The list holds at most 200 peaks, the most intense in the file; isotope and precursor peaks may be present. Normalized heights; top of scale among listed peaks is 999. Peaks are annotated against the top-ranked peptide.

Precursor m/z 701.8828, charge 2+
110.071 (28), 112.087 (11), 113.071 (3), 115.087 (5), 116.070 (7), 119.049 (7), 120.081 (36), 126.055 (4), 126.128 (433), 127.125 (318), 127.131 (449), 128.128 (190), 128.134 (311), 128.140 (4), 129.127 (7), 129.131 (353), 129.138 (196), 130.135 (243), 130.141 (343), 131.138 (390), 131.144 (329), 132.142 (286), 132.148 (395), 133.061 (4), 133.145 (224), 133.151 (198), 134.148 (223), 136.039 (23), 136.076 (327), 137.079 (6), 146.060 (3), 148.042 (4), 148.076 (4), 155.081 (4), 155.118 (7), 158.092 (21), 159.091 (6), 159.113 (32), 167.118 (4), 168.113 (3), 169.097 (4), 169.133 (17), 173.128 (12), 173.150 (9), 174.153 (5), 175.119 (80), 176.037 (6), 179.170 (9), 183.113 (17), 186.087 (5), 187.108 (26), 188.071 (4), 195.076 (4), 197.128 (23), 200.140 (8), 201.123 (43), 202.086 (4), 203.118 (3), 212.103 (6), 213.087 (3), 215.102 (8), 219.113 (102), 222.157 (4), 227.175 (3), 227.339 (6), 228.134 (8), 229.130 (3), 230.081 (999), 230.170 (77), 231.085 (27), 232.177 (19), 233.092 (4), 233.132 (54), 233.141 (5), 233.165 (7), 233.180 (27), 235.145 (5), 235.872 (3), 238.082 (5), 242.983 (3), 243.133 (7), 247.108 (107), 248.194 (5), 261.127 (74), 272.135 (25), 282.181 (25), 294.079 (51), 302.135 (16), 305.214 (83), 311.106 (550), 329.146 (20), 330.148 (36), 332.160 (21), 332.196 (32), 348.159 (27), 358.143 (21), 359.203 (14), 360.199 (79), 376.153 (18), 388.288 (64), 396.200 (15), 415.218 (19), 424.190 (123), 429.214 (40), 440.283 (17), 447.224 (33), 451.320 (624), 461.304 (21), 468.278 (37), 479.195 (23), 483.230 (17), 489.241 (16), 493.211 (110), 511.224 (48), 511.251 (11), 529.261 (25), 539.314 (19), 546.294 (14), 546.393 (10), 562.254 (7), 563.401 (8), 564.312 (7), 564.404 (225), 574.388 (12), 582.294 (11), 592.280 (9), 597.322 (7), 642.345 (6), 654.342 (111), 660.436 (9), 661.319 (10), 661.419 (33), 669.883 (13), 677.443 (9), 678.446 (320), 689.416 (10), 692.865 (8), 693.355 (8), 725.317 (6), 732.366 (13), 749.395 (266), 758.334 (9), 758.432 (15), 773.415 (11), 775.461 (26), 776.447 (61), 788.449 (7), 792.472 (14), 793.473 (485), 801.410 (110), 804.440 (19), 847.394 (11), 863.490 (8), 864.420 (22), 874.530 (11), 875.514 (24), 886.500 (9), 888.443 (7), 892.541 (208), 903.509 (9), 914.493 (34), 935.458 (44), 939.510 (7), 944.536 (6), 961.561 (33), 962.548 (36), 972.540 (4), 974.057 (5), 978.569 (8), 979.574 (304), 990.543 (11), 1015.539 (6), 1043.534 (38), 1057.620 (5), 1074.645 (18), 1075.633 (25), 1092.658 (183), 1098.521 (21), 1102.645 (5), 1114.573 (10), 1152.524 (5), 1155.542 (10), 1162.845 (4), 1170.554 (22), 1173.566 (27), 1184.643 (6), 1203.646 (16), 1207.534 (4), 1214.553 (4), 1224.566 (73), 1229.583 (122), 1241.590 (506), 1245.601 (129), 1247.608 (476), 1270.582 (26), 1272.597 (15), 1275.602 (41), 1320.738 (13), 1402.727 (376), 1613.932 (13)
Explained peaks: 451.32 is y1+, 564.40 is y2+, 678.45 is y3+, 793.47 is y4+, 892.54 is y5+, 979.57 is y6+, 1092.66 is y7+, 311.11 is b2+, 424.19 is b3+, 511.22 is b4+, 725.32 is b6+, 546.39 is y2-H2O+, 660.44 is y3-H2O+, 661.42 is y3-NH3+, 775.46 is y4-H2O+, 776.45 is y4-NH3+, 874.53 is y5-H2O+, 875.51 is y5-NH3+, 961.56 is y6-H2O+, 962.55 is y6-NH3+, 1074.65 is y7-H2O+, 1075.63 is y7-NH3+, 247.11 is b2-CH4SO+, 447.22 is b4-CH4SO+, 493.21 is b4-H2O+, 546.29 is b5-CH4SO+, 592.28 is b5-H2O+, 661.32 is b6-CH4SO+, 888.44 is b8-CH4SO+, 483.23 is a4+, 669.88 is prec-CH4SO++, 159.11 is internal-SV-CO, 169.10 is internal-SV-H2O, 173.13 is internal-LS-CO, 183.11 is internal-LS-H2O, 187.11 is internal-SV, 200.14 is internal-NL-CO, 201.12 is internal-LS, 215.10 is internal-VD, 228.13 is internal-NL, 233.13 is internal-M[+15.9949]L-CO, 261.13 is internal-M[+15.9949]L, 302.14 is internal-SVD, 329.15 is internal-VDN, 330.15 is internal-M[+15.9949]LS-H2O, 348.16 is internal-M[+15.9949]LS, 415.22 is internal-LSVD, 136.08 is immonium Y, 305.21 is intact tag, 126.13 is tag reporter, 127.13 is tag reporter, 127.13 is tag reporter, 128.13 is tag reporter, 128.13 is tag reporter, 128.14 is tag reporter, 129.13 is tag reporter, 129.13 is tag reporter, 129.14 is tag reporter, 130.14 is tag reporter, 130.14 is tag reporter, 131.14 is tag reporter, 131.14 is tag reporter, 132.14 is tag reporter, 132.15 is tag reporter, 133.15 is tag reporter, 133.15 is tag reporter, 134.15 is tag reporter, 137.08 is immonium Y 13C
Candidates, best first:
  YM[+15.9949]LSVDNLK[+304.2071]: very high, 99%
Mods: oxidation on M2 and a TMTpro tag on K9; Chemical formula: C56[13C]7H104N12[15N]2O19S; Share of listed intensity explained: 65%; Bonds covered: 7 of 8; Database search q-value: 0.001; Protein match: Dynamin-1 (Dnm1, P21575); Protein positions: 563-571; Organism: Rattus norvegicus

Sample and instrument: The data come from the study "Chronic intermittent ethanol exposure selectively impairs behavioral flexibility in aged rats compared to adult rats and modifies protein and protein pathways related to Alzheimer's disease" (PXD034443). Sample from Rattus norvegicus. Experimental condition: material: hippocampus; time: young adult (8 weeks old at start); tmt mix: ethanol gavage and water gavage rats; fraction: 21. The peptides come from proteins digested with trypsin. The instrument was Q Exactive HF.